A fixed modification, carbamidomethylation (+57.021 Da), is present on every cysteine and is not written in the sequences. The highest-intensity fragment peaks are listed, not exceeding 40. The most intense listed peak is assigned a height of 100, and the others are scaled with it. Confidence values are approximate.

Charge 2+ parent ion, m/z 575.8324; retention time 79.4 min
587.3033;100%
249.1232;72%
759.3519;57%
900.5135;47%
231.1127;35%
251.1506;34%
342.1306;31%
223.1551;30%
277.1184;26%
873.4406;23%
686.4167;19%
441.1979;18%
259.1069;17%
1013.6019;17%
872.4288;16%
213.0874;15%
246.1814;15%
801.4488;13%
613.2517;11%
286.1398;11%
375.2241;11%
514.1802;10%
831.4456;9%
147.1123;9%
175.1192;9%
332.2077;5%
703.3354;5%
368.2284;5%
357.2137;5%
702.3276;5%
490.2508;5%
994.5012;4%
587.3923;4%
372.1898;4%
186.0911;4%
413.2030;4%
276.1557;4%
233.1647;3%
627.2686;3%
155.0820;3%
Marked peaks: y1 175.1192, y6 686.4167, y7 801.4488, y8 900.5135, y9 1013.6019, b2 251.1506, y3-NH3 368.2284, b3-H2O 332.2077, a2 223.1551, internal-STP 286.1398
Possible peptides:
1. HLVDLSTPLR (very strong, 99%)
PTMs: none
Theoretical neutral mass: 1149.6506 Da
Matched intensity: 26%
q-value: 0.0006
Species: Bdellovibrio bacteriovorus
Measured neutral mass: 1149.650 Da
Probably co-isolated: EFIGDPDEVK (2+, m/z 574.78): y1 147.1123, y2 246.1814, b2 277.1184, y3 375.2241, y4 490.2508, y5 587.3033, y6 702.3276, y7 759.3519

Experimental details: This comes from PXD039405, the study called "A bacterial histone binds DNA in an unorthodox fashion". The sample: organism: Bdellovibrio bacteriovorus; material: cells; extract: whole cell extract; method: Q Exactive, HCD, 120 min gradient. Proteins were cut into peptides with trypsin. Fragmented by HCD.